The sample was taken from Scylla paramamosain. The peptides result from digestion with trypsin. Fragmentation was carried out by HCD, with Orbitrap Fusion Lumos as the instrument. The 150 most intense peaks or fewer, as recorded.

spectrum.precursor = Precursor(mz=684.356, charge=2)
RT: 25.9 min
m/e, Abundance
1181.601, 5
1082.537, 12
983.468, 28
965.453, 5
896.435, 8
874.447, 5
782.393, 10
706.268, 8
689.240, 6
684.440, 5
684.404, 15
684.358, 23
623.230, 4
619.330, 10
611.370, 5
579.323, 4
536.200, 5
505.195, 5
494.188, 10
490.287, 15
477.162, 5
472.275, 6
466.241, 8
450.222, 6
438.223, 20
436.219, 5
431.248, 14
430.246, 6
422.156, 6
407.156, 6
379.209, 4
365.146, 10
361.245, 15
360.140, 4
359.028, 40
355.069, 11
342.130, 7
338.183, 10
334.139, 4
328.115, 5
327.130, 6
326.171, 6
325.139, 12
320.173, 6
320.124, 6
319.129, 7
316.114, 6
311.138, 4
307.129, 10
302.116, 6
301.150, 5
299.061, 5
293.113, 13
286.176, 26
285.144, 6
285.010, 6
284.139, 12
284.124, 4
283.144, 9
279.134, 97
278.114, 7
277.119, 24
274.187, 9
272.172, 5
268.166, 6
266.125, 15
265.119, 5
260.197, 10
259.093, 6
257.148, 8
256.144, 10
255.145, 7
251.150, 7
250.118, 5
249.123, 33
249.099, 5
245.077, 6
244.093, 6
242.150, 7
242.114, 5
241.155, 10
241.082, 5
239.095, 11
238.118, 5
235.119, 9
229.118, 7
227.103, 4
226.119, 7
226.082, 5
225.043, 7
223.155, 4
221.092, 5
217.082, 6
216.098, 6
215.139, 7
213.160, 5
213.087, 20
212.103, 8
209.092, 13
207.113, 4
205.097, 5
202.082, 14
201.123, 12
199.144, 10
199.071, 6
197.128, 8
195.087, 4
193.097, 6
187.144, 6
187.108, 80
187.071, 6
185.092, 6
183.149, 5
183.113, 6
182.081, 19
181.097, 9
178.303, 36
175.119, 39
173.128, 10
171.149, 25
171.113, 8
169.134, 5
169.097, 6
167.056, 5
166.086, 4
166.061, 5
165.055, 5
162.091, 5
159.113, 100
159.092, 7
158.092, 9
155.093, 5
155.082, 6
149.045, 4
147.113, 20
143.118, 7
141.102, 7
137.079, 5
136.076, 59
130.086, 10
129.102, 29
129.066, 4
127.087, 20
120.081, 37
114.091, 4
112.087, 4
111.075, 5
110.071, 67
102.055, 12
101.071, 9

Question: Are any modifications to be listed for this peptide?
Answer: No, nothing to report.

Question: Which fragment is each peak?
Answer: Imm-E at 102.055, y1-H2O at 129.102, y1-NH3 at 130.086, Imm-Y at 136.076, Imm-Y isotope at 137.079, y1 at 147.113, a2 at 159.113, b2-H2O at 169.097, b2 at 187.108, y2 at 260.197, b3-H2O at 268.166, b3 at 286.176, int(VSN) at 301.150, int(EET-H2O) at 342.130, int(EET) at 360.140, y3 at 361.245, int(SNY) at 365.146, int(NYE) at 407.156, int(YEE) at 422.156, b5 at 472.275, y4 at 490.287, int(SNYE) at 494.188, int(NYEE) at 536.200, y5 at 619.330, parent 2+ at 684.358, y6 at 782.393, y7 at 896.435, y8-H2O at 965.453, y8 at 983.468, y9 at 1082.537, y10 at 1181.601

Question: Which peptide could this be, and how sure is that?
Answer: SVVVSNYEETIK - almost certain, 99%

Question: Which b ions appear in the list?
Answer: b2, b3 and b5.

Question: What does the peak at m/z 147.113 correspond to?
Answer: The peak at m/z 147.113 is y1: the last residue (K), charge 1+.

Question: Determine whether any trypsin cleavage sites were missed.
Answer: Missed cleavages: none.